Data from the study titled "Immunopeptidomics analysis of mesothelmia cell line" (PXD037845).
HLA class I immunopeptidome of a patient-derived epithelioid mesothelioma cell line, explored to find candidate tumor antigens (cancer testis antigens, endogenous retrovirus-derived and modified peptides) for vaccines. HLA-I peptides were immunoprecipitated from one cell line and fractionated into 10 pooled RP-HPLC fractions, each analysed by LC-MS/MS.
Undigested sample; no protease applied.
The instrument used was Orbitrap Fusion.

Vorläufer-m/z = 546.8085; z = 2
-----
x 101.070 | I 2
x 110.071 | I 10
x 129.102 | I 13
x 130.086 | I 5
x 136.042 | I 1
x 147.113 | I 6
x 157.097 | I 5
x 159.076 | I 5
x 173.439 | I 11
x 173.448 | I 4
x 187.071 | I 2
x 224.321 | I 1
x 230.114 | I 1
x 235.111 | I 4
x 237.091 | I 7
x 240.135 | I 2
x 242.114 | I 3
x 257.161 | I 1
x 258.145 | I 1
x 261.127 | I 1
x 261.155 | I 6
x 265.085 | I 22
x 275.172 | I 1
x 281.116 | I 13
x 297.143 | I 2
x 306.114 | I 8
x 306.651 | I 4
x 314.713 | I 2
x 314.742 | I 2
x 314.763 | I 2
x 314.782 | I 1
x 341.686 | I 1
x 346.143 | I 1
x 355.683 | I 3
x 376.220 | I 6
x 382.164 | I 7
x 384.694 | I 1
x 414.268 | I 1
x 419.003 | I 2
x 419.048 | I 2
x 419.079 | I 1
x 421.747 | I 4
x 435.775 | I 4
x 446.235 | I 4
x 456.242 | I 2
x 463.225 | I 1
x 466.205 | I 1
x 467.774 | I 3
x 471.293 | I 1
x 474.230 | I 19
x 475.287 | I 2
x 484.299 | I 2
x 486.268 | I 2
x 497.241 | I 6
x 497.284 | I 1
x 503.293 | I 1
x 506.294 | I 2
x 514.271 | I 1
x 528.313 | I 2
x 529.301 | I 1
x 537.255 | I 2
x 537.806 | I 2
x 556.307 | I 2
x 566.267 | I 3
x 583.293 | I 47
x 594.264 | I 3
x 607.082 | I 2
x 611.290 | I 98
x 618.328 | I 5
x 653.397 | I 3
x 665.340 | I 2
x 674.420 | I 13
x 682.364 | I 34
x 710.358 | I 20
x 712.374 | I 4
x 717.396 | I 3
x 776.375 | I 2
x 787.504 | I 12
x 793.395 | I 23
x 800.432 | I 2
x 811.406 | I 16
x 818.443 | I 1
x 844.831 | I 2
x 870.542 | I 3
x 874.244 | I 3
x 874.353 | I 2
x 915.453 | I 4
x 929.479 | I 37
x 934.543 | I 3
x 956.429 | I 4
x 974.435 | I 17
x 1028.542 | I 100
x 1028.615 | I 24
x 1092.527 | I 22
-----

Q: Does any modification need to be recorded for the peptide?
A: Yes; oxidation on M3.

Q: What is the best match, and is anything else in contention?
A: SAM(+15.99)LKAVTQK
Confidence: firm, 99%

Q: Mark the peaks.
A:
mz,ion
101.070,imm Q
129.102,y1-H2O+
130.086,y1-NH3+
147.113,y1+
159.076,b2+
242.114,b3-CH4SO+
257.161,y2-H2O+
258.145,y2-NH3+
275.172,y2+
306.114,b3+
376.220,y3+
435.775,y8-CH4SO++
467.774,y8++
471.293,y9-CH4SO++
475.287,y4+
503.293,y9++
528.313,y5-H2O+
529.301,y5-NH3+
537.806,parent-H2O++
618.328,b6+
653.397,b7-CH4SO+
674.420,y6+
717.396,b7+
787.504,y7+
800.432,b8-H2O+
818.443,b8+
870.542,y8-CH4SO+
929.479,b9-NH3+
934.543,y8+

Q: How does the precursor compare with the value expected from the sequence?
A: Error +1.4 ppm vs. calculated m/z 546.8077.

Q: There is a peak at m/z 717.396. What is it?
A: m/z 717.396 is assigned as b7+, that is, the first 7 residues (SAMLKAV), charge 1+.